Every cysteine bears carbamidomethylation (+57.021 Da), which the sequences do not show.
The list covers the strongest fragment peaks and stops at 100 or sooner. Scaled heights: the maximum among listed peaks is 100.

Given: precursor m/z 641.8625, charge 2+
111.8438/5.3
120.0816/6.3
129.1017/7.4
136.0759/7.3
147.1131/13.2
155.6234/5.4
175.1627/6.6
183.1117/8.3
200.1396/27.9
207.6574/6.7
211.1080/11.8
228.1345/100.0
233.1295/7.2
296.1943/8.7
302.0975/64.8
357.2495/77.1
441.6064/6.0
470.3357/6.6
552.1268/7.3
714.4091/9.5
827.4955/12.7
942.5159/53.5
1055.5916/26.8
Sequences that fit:
* LNIDLDEIPLK (90%)
PTMs: none
Chemical formula: C58H99N13O19
Mass error: -5.9 ppm
Matched intensity: 71%
Cleavages seen: 7 of 10
From protein: Global transcriptional regulator Spx (spx, A0A3Q8C923)
Residues: 67-77
Protein's organism: Liquorilactobacillus hordei
Observed mass: 1281.710 Da
Ion assignments: 129.1017 y1-H2O, 147.1131 y1, 200.1396 a2, 211.1080 b2-NH3, 228.1345 b2, 357.2495 y3, 470.3357 y4, 714.4091 y6, 827.4955 y7, 942.5159 y8, 1055.5916 y9

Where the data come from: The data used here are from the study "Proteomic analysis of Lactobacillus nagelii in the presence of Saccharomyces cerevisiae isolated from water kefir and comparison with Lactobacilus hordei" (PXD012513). Sample conditions: organism: Liquorilactobacillus hordei; strain: TMW 1.1822; material: whole culture cells; treatment: none (single culture); time: 10 hour; medium: water kefir medium. The proteins were cleaved with trypsin. The fragmentation method was HCD, and the measurements were made on Q Exactive HF.